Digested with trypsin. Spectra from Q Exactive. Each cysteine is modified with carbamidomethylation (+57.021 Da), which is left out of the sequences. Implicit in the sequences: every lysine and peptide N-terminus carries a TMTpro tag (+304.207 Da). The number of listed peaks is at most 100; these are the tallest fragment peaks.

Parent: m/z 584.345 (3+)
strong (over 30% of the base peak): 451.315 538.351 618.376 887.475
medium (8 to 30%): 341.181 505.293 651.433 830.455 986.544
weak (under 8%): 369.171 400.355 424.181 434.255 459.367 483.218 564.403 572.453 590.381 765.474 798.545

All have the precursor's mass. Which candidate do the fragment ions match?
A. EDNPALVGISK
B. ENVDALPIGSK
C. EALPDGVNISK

Answer: C, EALPDGVNISK.

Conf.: 99%
Peak annotations: 451.315 y1, 538.351 y2, 651.433 y3, 765.474 y4, 434.255 b1, 505.293 b2, 618.376 b3, 830.455 b5, 887.475 b6, 986.544 b7, 590.381 a3, 483.218 int PDGVN